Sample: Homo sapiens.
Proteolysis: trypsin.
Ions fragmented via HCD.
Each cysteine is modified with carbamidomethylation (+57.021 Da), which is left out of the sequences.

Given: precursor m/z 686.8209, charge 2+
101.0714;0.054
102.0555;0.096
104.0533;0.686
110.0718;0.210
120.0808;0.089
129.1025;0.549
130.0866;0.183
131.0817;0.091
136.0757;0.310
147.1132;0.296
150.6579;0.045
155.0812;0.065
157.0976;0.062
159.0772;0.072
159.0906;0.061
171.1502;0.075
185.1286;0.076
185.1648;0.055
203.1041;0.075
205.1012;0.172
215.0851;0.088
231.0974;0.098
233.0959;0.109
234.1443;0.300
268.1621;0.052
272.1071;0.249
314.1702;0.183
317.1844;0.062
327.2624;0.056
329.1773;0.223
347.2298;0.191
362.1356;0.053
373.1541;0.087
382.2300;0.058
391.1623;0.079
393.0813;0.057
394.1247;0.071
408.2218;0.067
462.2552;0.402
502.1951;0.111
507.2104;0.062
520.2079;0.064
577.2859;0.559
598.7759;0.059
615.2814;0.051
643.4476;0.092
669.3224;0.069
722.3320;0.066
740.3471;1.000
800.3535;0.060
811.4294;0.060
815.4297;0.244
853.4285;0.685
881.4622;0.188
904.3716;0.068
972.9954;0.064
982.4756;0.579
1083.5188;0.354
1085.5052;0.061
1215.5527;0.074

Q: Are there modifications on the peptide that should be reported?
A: Yes (deamidation on N8).

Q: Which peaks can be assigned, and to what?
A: y1 147.11 | y2 234.14 | y3 347.23 | y4 462.26 | y5 577.29 | y6 740.35 | y7 853.43 | y8 982.48 | y9 1083.52 | b2 159.08 | b4 391.16 | b5 520.21 | y1-H2O 129.10 | y1-NH3 130.09 | y6-H2O 722.33 | y10-H2O++ 598.78 | b3-H2O 272.11 | b4-H2O 373.15 | b5-H2O 502.20 | b6-H2O 615.28 | a2 131.08 | internal TE-CO 203.10 | internal TM-CO 205.10 | internal TM-H2O 215.09 | internal TE 231.10 | internal TM 233.10 | internal MTE 362.14 | internal YN(deam)D 394.12 | internal IYN(deam)D 507.21 | immonium E 102.06 | immonium M 104.05 | immonium Y 136.08

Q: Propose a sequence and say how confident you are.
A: GTMTEIYN(deam)DLSK
Chance of being right: 99%

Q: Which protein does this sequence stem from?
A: MYND-type zinc finger-containing chromatin reader ZMYND8 (ZMYND8, Q9ULU4), residues 939 to 950.

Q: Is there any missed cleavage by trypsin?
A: There are none.